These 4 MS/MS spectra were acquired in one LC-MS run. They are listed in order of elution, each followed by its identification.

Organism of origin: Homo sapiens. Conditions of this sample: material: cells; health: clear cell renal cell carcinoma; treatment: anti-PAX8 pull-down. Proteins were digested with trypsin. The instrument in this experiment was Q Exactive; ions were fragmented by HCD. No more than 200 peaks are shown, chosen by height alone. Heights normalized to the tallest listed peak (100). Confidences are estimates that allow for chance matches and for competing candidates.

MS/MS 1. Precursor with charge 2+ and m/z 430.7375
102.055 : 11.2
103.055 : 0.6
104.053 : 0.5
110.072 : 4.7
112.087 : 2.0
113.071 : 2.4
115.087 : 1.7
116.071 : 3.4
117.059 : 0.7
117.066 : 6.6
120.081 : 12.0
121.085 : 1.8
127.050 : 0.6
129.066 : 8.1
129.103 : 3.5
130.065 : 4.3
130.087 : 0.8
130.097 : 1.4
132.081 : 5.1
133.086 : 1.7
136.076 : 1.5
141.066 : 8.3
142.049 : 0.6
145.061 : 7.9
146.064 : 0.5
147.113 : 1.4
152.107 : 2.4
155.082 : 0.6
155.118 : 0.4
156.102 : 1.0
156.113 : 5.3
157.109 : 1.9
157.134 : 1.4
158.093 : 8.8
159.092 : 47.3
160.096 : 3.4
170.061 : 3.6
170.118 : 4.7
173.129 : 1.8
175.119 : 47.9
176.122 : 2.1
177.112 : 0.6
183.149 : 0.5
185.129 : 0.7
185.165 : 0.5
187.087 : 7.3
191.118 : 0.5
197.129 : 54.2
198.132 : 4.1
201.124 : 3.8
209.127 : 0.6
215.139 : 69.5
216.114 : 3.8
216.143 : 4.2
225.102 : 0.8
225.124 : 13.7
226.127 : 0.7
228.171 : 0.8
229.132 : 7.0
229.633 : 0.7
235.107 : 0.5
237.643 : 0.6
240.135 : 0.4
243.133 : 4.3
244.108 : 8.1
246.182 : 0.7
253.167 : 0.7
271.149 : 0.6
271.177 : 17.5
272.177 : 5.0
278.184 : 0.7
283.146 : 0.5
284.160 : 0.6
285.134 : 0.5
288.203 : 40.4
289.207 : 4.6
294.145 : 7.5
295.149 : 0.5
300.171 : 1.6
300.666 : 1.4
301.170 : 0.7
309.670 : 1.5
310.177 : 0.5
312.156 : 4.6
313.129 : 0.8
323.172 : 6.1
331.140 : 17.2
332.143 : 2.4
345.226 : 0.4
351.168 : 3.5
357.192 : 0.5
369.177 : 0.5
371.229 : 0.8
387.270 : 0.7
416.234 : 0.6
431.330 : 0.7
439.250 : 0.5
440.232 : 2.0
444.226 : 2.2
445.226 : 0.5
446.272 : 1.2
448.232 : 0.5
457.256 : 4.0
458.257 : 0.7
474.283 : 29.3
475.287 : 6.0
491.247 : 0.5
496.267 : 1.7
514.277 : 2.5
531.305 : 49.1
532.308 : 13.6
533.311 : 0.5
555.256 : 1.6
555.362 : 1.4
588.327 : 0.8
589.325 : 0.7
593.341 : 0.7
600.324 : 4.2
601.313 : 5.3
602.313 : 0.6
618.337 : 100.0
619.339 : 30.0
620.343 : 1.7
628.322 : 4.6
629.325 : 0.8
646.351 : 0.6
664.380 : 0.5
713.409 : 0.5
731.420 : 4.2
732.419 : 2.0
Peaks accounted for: 175.119: y1+, 288.203: y2+, 474.283: y3+, 531.305: y4+, 618.337: y5+, 309.670: y5++, 731.420: y6+, 243.133: b2+, 157.109: y1-H2O+, 158.093: y1-NH3+, 271.177: y2-NH3+, 457.256: y3-NH3+, 514.277: y4-NH3+, 600.324: y5-H2O+, 601.313: y5-NH3+, 300.666: y5-H2O++, 713.409: y6-H2O+, 225.124: b2-H2O+, 312.156: b3-H2O+, 369.177: b4-H2O+, 555.256: b5-H2O+, 102.055: a1+, 215.139: a2+, 117.066: int SG-CO, 127.050: int SG-H2O, 145.061: int SG, 173.129: int LS-CO, 201.124: int LS, 216.114: int GW-CO, 244.108: int GW, 272.177: int WL-CO, 300.171: int WL, 313.129: int SGW-H2O, 331.140: int SGW, 357.192: int GWL, 444.226: int LSGW, 112.087: immonium R-NH3, 159.092: immonium W, 146.064: int SG iso1, 160.096: immonium W iso1, 176.122: y1+ iso1, 216.143: a2+ iso1, 226.127: b2-H2O+ iso1, 289.207: y2+ iso1, 301.170: y5-H2O++ iso1, 332.143: int SGW iso1, 445.226: int LSGW iso1, 458.257: y3-NH3+ iso1, 475.287: y3+ iso1, 532.308: y4+ iso1, 533.311: y4+ iso2, 602.313: y5-NH3+ iso1, 619.339: y5+ iso1, 620.343: y5+ iso2, 732.419: y6+ iso1
Putative IDs:
- ELSGWLR (0.99)
Molecular formula: C39H61N11O11
Calculated mass: 859.4552 Da
Backbone bonds with an ion: 6 of 6
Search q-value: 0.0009

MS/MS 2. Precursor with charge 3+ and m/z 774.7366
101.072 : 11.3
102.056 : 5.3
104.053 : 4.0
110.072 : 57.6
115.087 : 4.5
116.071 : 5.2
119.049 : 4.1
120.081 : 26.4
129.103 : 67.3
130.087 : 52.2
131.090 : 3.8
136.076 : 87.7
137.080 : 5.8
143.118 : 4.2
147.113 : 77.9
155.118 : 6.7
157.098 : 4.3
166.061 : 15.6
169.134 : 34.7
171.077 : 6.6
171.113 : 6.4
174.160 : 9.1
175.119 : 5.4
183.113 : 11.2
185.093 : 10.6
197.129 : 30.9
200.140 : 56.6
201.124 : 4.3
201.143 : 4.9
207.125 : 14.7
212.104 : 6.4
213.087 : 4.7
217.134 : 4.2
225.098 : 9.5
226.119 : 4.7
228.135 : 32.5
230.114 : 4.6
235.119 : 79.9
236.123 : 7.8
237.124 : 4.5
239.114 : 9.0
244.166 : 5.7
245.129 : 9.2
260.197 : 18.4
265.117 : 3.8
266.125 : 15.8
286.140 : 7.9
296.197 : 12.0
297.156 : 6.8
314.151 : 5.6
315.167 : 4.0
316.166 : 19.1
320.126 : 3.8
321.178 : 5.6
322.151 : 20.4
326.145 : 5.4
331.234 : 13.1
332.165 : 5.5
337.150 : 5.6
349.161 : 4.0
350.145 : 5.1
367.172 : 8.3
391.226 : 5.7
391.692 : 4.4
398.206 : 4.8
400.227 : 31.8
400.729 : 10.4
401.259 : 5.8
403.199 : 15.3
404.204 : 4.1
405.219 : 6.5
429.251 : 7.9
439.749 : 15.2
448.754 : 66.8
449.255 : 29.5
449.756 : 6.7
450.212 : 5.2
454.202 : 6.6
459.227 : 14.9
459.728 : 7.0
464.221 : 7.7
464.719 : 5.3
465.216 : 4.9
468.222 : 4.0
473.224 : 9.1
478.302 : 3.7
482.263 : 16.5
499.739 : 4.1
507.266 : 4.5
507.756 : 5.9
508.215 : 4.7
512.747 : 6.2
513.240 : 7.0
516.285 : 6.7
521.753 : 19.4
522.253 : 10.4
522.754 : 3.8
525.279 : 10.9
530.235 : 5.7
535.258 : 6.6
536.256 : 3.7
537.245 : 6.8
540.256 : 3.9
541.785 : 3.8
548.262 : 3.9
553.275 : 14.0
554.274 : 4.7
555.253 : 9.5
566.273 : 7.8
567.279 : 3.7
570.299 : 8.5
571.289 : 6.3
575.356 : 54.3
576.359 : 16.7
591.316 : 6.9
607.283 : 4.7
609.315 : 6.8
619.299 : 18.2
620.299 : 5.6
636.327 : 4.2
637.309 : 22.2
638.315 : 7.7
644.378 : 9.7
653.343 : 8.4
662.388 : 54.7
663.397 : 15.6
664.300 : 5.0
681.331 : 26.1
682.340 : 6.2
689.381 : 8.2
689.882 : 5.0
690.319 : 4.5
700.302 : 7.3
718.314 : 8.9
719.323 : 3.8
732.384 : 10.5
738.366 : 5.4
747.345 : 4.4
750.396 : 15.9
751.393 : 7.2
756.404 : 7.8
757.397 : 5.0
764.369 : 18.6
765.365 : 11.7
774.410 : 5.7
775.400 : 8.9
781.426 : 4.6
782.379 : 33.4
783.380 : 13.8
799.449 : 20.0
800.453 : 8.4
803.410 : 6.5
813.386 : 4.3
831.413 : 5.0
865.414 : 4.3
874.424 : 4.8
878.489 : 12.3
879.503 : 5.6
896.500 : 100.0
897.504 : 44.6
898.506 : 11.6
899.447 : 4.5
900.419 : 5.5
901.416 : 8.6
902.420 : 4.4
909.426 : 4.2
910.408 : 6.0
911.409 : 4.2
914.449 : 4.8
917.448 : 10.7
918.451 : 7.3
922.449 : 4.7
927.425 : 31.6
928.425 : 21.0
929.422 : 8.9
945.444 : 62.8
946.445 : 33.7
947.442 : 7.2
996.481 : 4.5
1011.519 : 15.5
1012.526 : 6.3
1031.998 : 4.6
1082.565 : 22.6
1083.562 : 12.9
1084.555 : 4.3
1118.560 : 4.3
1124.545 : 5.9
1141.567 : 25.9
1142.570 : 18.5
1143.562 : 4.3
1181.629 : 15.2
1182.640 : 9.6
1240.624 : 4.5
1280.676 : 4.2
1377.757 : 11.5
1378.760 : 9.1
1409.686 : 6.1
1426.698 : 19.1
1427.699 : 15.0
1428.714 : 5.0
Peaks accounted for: 147.113: y1+, 260.197: y2+, 331.234: y3+, 478.302: y4+, 575.356: y5+, 662.388: y6+, 799.449: y7+, 400.227: y7++, 896.500: y8+, 448.754: y8++, 1011.519: y9+, 1082.565: y10+, 541.785: y10++, 1181.629: y11+, 591.316: y11++, 1377.757: y13+, 689.381: y13++, 228.135: b2+, 315.167: b3+, 553.275: b5+, 681.331: b6+, 782.379: b7+, 391.692: b7++, 945.444: b8+, 473.224: b8++, 521.753: b9++, 1141.567: b10+, 571.289: b10++, 1240.624: b11+, 1426.698: b13+, 874.424: b16++, 996.481: b18++, 1031.998: b19++, 129.103: y1-H2O+, 130.087: y1-NH3+, 644.378: y6-H2O+, 391.226: y7-H2O++, 878.489: y8-H2O+, 439.749: y8-H2O++, 297.156: b3-H2O+, 398.206: b4-H2O+, 535.258: b5-H2O+, 664.300: b6-NH3+, 332.165: b6-H2O++, 764.369: b7-H2O+, 927.425: b8-H2O+, 464.221: b8-H2O++, 512.747: b9-H2O++, 513.240: b9-NH3++, 1124.545: b10-NH3+, 865.414: b16-H2O++, 200.140: a2+, 525.279: a5+, 917.448: a8+, 143.118: int VA-CO, 157.098: int SP-CO, 169.134: int PV-CO, 171.113: int VA, 183.113: int LS-H2O, 185.093: int SP, 197.129: int PV, 201.124: int LS, 207.125: int PH-CO, 212.104: int QT-H2O, 213.087: int DP, 217.134: int PF-CO, 225.098: int HS, 230.114: int QT, 235.119: int PH, 237.124: int TY-CO, 239.114: int TH, 245.129: int PF, 265.117: int TY, 266.125: int HQ, 286.140: int VAD, 296.197: int PVV, 316.166: int PFA, 322.151: int PHS, 326.145: int STH, 349.161: int THQ-H2O, 350.145: int DPH, 367.172: int THQ, 403.199: int SPFA, 429.251: int PFAI, 454.202: int STHQ, 468.222: int THQT, 482.263: int PVVAD, 530.235: int HQTY, 566.273: int PHSPF, 637.309: int PHSPFA, 101.072: immonium Q, 110.072: immonium H, 120.081: immonium F, 136.076: immonium Y, 131.090: y1-NH3+ iso1, 137.080: immonium Y iso1, 201.143: a2+ iso1, 236.123: int PH iso1, 400.729: y7++ iso1, 404.204: int SPFA iso1, 449.255: y8++ iso1, 449.756: y8++ iso2, 464.719: b8-H2O++ iso1, 465.216: b8-H2O++ iso2, 522.253: b9++ iso1, 522.754: b9++ iso2, 536.256: b5-H2O+ iso1, 554.274: b5+ iso1, 567.279: int PHSPF iso1, 576.359: y5+ iso1, 638.315: int PHSPFA iso1, 663.397: y6+ iso1, 682.340: b6+ iso1, 689.882: y13++ iso1, 765.365: b7-H2O+ iso1, 783.380: b7+ iso1, 800.453: y7+ iso1, 897.504: y8+ iso1, 898.506: y8+ iso2, 918.451: a8+ iso1, 928.425: b8-H2O+ iso1, 929.422: b8-H2O+ iso2, 946.445: b8+ iso1, 947.442: b8+ iso2, 1012.526: y9+ iso1, 1083.562: y10+ iso1, 1142.570: b10+ iso1, 1182.640: y11+ iso1, 1378.760: y13+ iso1, 1427.699: b13+ iso1, 1428.714: b13+ iso2
Putative IDs:
- NLSTHQTYPVVADPHSPFAIK (0.99)
Molecular formula: C106H160N28O31
Calculated mass: 2321.1804 Da
Backbone bonds with an ion: 18 of 20
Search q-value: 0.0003

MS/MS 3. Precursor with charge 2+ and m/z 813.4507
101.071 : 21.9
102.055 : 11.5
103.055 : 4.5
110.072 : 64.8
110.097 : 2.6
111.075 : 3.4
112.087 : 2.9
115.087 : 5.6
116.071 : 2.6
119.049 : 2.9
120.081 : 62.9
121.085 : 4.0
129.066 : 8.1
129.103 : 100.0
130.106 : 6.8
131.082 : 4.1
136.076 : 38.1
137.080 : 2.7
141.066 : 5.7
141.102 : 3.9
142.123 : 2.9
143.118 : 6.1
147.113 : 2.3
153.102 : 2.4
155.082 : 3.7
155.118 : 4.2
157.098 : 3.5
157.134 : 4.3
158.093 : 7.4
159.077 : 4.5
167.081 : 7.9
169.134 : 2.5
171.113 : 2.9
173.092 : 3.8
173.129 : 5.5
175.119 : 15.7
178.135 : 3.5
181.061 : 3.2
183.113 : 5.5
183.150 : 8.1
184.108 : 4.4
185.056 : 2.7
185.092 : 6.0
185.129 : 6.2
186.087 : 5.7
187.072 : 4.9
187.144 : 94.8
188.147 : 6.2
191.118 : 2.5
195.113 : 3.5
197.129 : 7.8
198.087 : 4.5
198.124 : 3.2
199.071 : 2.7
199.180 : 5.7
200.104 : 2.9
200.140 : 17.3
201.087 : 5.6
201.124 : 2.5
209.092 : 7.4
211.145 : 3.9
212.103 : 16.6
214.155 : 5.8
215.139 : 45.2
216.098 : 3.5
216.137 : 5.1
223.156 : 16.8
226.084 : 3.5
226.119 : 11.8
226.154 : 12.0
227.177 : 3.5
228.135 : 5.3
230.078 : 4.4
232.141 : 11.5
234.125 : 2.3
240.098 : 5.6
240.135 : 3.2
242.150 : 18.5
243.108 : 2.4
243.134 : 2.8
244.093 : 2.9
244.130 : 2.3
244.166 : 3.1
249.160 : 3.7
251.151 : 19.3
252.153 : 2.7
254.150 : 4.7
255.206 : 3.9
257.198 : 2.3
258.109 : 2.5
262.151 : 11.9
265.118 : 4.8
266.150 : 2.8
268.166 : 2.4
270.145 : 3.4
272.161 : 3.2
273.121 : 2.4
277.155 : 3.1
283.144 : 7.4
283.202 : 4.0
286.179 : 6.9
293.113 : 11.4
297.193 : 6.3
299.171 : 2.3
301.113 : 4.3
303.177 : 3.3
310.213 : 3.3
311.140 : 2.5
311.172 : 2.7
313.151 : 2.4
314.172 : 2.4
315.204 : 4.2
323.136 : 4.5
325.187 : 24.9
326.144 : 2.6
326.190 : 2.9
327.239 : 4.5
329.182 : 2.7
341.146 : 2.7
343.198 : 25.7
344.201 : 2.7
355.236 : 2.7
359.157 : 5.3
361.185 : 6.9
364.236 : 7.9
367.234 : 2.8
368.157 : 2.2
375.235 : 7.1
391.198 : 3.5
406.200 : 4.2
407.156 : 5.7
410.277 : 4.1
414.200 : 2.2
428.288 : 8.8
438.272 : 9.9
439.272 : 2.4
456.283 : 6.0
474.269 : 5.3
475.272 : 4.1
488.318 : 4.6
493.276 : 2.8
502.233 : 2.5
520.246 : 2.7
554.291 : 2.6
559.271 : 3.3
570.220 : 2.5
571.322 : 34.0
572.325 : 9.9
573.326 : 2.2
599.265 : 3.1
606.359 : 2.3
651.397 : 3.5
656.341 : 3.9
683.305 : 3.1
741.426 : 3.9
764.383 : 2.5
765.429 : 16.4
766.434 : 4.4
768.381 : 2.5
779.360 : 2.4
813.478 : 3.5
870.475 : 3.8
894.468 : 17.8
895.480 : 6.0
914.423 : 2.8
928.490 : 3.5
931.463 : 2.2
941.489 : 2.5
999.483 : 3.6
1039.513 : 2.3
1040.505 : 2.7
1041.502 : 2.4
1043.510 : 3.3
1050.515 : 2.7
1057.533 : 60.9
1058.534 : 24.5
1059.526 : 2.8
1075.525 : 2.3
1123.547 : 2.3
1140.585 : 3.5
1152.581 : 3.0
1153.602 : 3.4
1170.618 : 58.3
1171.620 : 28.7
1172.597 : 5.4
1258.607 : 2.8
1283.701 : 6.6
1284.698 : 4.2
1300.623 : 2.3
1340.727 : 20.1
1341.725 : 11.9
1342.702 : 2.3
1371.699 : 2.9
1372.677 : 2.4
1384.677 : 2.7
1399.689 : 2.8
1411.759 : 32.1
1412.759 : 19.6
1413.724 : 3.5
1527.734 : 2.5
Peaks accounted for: 175.119: y1+, 262.151: y2+, 375.235: y3+, 488.318: y4+, 765.429: y6+, 894.468: y7+, 1057.533: y8+, 1170.618: y9+, 1283.701: y10+, 1340.727: y11+, 1411.759: y12+, 215.139: b2+, 286.179: b3+, 343.198: b4+, 456.283: b5+, 158.093: y1-NH3+, 1039.513: y8-H2O+, 1040.505: y8-NH3+, 197.129: b2-H2O+, 268.166: b3-H2O+, 325.187: b4-H2O+, 438.272: b5-H2O+, 187.144: a2+, 315.204: a4+, 428.288: a5+, 101.071: int AG-CO, 129.066: int AG, 143.118: int GI-CO, 157.134: int IA-CO, 171.113: int GI, 173.129: int LS-CO, 183.113: int LS-H2O, 185.129: int IA, 199.180: int II-CO, 201.124: int LS, 216.098: int EN-CO, 226.084: int EN-H2O, 227.177: int II, 242.150: int IAG, 244.093: int EN, 249.160: int IY-CO, 265.118: int YE-CO, 277.155: int IY, 293.113: int YE, 355.236: int IAGI, 391.198: int NYL, 406.200: int IYE, 407.156: int YEN, 570.220: int YENY, 102.055: immonium E, 112.087: immonium R-NH3, 136.076: immonium Y, 137.080: immonium Y iso1, 188.147: a2+ iso1, 326.190: b4-H2O+ iso1, 344.201: b4+ iso1, 439.272: b5-H2O+ iso1, 766.434: y6+ iso1, 1041.502: y8-NH3+ iso1, 1058.534: y8+ iso1, 1171.620: y9+ iso1, 1284.698: y10+ iso1, 1341.725: y11+ iso1, 1412.759: y12+ iso1
Putative IDs:
- TIAGIIYENYLLSR (0.99)
Molecular formula: C75H120N18O22
Calculated mass: 1624.8825 Da
Backbone bonds with an ion: 11 of 13
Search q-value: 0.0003

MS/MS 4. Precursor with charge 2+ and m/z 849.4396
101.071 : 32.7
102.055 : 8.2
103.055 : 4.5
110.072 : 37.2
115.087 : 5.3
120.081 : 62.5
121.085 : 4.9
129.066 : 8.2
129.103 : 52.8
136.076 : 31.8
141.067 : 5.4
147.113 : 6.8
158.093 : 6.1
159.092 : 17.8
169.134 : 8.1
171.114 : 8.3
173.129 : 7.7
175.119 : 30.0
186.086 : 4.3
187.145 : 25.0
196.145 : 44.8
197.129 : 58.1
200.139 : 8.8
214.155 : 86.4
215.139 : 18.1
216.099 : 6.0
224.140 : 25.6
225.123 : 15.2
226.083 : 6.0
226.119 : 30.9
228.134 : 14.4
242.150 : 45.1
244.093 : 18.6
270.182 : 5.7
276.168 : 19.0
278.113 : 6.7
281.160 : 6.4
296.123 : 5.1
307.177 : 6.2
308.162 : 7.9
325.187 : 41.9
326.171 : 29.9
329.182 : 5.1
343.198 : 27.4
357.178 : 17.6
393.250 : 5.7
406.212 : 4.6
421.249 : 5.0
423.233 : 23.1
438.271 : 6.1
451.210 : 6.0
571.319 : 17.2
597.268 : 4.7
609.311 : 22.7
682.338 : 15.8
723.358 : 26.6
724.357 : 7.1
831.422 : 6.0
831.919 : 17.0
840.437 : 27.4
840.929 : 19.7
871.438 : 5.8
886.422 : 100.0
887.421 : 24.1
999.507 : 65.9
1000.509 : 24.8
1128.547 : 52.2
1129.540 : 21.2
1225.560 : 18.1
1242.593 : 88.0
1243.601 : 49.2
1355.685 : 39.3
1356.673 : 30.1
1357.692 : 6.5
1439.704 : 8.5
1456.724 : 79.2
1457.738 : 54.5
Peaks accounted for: 175.119: y1+, 276.168: y2+, 423.233: y3+, 609.311: y4+, 723.358: y5+, 886.422: y6+, 999.507: y7+, 1128.547: y8+, 1242.593: y9+, 1355.685: y10+, 1456.724: y11+, 242.150: b2+, 343.198: b3+, 158.093: y1-NH3+, 406.212: y3-NH3+, 1225.560: y9-NH3+, 1439.704: y11-NH3+, 224.140: b2-H2O+, 225.123: b2-NH3+, 325.187: b3-H2O+, 326.171: b3-NH3+, 438.271: b4-H2O+, 682.338: b6-NH3+, 101.071: a1+, 214.155: a2+, 840.437: parent-H2O++, 187.145: int LT-CO, 197.129: int LT-H2O, 200.139: int LN-CO, 215.139: int LT, 216.099: int NE-CO, 226.083: int NE-H2O, 228.134: int LN, 244.093: int NE, 278.113: int YN, 329.182: int TLN, 357.178: int LNE, 102.055: immonium E, 120.081: immonium F, 136.076: immonium Y, 159.092: immonium W, 121.085: immonium F iso1, 724.357: y5+ iso1, 887.421: y6+ iso1, 1000.509: y7+ iso1, 1243.601: y9+ iso1, 1457.738: y11+ iso1
Putative IDs:
- QLTLNEIYNWFTR (0.99)
Molecular formula: C79H116N20O22
Calculated mass: 1696.8573 Da
Backbone bonds with an ion: 11 of 12
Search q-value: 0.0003